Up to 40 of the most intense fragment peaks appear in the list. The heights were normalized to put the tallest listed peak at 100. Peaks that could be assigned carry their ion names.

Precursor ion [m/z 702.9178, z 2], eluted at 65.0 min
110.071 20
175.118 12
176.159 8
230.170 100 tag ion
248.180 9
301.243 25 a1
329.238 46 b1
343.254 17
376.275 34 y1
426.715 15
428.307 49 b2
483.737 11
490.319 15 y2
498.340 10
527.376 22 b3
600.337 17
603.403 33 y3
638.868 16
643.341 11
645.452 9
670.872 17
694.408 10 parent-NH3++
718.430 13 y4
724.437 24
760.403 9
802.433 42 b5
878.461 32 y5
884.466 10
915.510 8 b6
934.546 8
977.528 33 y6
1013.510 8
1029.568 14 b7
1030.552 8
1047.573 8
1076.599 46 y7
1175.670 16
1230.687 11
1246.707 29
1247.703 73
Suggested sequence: [+229.1629]-VVVC[+57.0215]DINK[+229.1629] (prob. 0.99)
Mods: a TMT 6/10/11-plex tag on the N-terminus, carbamidomethylation on C4 and a TMT 6/10/11-plex tag on K8
Molecular formula: C56[13C]8H111N13[15N]2O17S
Calculated monoisotopic mass: 1403.8212 Da
Error: -0.1 ppm
Matched intensity: 58%
Backbone bonds with an ion: 7 of 7
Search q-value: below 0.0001
Species: Felis catus

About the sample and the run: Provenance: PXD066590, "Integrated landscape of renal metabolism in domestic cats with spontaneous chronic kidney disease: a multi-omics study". Biological source: Felis catus. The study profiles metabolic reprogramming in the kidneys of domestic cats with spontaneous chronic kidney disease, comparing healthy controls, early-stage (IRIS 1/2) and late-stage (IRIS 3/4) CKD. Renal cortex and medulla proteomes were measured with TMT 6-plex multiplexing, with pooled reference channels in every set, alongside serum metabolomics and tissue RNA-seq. Proteins were cut into peptides with trypsin. These spectra were measured on Orbitrap Fusion Lumos.